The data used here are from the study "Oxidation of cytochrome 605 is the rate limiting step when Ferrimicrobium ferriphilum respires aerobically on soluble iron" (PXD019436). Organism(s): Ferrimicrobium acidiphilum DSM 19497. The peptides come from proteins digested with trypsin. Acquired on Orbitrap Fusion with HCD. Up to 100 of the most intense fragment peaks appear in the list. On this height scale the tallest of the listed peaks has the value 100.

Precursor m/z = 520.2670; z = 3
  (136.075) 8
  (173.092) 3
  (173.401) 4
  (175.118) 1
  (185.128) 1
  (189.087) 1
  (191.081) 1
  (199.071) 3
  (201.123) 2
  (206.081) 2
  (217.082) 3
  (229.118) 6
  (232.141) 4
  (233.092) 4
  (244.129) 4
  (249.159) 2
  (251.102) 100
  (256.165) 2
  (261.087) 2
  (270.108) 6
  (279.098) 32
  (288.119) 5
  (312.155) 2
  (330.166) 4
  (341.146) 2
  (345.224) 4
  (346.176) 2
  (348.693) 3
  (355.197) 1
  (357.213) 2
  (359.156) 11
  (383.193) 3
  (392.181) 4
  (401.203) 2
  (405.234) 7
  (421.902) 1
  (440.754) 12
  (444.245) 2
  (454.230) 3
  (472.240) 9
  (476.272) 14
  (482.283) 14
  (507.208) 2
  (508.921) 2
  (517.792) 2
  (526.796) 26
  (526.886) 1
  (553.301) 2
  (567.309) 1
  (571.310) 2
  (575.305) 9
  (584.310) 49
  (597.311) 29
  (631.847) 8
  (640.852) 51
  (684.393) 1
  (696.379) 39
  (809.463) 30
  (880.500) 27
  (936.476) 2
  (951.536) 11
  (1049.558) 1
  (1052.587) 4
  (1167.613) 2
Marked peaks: y1+ 175.118; y2+ 232.141; y3+ 345.224; y4+ 482.283; y5+ 597.311; y6+ 696.379; y6++ 348.693; y7+ 809.463; y7++ 405.234; y8+ 880.500; y8++ 440.754; y9+ 951.536; y9++ 476.272; y10+ 1052.587; y10++ 526.796; y11+ 1167.613; y11++ 584.310; y12++ 640.852; b2+ 279.098; b3+ 392.181; b4+ 507.208; y10-H2O++ 517.792; y11-H2O++ 575.305; y12-H2O++ 631.847; b2-H2O+ 261.087; a2+ 251.102; int(TA) 173.092; int(AL) 185.128; int(DT-CO) 189.087; int(DT-H2O) 199.071; int(LD-CO) 201.123; int(DT) 217.082; int(LD) 229.118; int(TAA) 244.129; int(AAL) 256.165; int(DTA-H2O) 270.108; int(DTA) 288.119; int(LDT-H2O) 312.155; int(LDT) 330.166; int(TAAL) 357.213; int(DTAA) 359.156; int(LDTA) 401.203; immonium Y 136.075
Best match: DYLDTAALVDHLGR, probability 99%
Modifications: none; Intensity explained: 92%; Backbone bonds with an ion: 12 of 13; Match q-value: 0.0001; From protein: Uncharacterized protein (FEAC_29840, A0A0D8FSS4); Taxon: Ferrimicrobium acidiphilum; Residues whose order the peaks leave open: D1-Y2